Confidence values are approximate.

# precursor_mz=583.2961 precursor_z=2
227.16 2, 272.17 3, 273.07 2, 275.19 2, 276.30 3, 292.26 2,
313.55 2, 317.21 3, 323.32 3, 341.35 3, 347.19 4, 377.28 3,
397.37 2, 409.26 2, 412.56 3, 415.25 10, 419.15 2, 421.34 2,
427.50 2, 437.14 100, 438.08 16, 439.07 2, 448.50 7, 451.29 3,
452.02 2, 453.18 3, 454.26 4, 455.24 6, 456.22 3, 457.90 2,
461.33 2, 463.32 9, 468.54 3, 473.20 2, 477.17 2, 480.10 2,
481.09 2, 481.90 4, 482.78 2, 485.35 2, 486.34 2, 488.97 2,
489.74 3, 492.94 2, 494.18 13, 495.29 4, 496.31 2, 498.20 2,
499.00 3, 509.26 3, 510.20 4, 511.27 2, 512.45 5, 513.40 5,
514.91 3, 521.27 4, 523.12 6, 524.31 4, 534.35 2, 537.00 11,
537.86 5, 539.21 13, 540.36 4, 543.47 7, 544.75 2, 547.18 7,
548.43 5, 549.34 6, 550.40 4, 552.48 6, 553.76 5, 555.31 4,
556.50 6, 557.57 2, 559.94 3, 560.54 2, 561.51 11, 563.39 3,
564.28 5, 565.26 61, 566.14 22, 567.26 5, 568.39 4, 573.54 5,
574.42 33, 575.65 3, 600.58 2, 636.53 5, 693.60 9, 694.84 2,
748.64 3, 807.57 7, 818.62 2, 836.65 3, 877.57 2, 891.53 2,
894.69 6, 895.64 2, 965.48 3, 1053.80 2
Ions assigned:
y2 +TR 276.30
y4 +TA 448.50
y6 +ST 636.53
y7 +G 693.60
y8 +N 807.57
y9 +S 894.69
b4-H2O 341.35
b6-H2O 512.45
prec-H2O²⁺ 574.42
y9+i 895.64
Peptide call: LGTSNGSTTATR
Estimated confidence: 99%
Elemental formula: C45H80N16O20; Explained intensity: 13%; Species: Myxococcus xanthus; Order taken from the database: L1-T3, S7-T8, T9-A10, T11-R12

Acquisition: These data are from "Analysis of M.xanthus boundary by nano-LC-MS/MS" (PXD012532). Source species: Myxococcus xanthus DK 1622. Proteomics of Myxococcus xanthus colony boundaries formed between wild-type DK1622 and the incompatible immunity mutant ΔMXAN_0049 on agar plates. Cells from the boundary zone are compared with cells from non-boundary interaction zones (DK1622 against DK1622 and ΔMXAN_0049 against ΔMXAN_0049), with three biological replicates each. Sample details: strain: DK1622; material: colony cells from interaction zone; medium: CTT agar (1.5%); pairing: wild type with wild type (non-boundary); genotype: wild type. The protease here was trypsin. Acquisition: CID on LTQ Orbitrap Velos. Fragment tolerance: 0.5 m/z.